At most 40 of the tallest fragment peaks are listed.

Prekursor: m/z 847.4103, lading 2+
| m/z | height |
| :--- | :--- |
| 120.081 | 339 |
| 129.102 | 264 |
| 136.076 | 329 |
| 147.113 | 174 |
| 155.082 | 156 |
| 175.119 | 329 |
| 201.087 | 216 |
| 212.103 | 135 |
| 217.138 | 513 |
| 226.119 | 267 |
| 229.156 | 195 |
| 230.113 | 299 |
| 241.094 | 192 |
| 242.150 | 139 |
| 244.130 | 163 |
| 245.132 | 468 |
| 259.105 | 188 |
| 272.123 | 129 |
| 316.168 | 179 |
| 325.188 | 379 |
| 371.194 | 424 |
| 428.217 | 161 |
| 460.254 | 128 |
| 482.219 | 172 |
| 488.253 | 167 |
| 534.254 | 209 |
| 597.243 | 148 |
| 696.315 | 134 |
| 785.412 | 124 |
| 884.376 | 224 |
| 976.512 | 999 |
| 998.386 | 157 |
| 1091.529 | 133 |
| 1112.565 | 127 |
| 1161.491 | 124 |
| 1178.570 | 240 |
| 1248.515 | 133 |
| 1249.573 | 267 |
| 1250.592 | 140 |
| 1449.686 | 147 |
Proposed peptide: MLAEASDPAYLDEIR [90%]
Mods: none | Mass error: +1.9 ppm | Explained intensity: 37% | Bond coverage: 6 of 14 | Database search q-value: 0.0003 | Source protein: Multicopy suppressor of BFA (Brefeldin A) (BFR1, A0ABP0D7M4) | Neutral mass: 1692.806 Da | Order taken from the database: M1-L2, E4-A5, P8-I14
Interpreted peaks:
imm Y	136.076
y1+	175.119
a2+	217.138
b2+	245.132
internal AEA	272.123
b3+	316.168
y8+	976.512
y9+	1091.529
y10+	1178.570
y13+	1449.686

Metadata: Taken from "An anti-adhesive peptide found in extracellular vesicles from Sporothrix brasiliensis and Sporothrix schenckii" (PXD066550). The sample originates from Sporothrix sp. enzyme=trypsin. MS instrument: Orbitrap Exploris 480 | fragmentation: HCD.